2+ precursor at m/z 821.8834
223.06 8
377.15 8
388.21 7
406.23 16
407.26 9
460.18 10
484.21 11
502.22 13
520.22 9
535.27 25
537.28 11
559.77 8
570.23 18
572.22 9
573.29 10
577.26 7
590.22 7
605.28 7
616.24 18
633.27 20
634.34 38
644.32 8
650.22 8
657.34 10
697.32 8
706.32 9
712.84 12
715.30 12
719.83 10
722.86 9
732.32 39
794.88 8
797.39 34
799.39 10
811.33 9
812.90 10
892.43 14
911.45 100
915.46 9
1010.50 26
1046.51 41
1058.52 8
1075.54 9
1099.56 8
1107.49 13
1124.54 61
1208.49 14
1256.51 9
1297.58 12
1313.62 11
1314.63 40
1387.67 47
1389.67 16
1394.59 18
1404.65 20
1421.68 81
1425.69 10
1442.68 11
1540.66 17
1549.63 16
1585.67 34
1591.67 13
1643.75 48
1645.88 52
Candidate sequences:
#1 AEQW(kyn)NVNYVETSAK (fairly high)
Modified residues: oxidation to kynurenine on W4; Formula: C71H107N19O26; Precursor mass error: -6.8 ppm; Matched intensity: 40%; Cleavages seen: 9 of 13; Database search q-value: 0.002; Protein's organism: Homo sapiens
Peak assignments: y4-H2O = 388.21, y4 = 406.23, y5 = 535.27, b5-NH3 = 616.24, b5 = 633.27, y6 = 634.34, y12-H2O++ = 712.84, b6-NH3 = 715.30, b6 = 732.32, y7 = 797.39, precursor-H2O++ = 812.90, y8 = 911.45, y9 = 1010.50, y10 = 1124.54, y11-NH3 = 1297.58, y11 = 1314.63, y12-NH3 = 1425.69, y12 = 1442.68

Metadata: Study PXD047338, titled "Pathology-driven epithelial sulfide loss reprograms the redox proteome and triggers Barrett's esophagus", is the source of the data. The sample was obtained from Homo sapiens. Sample conditions: material: esophageal biopsy. Proteolysis was carried out with trypsin. Instrument: timsTOF Pro 2.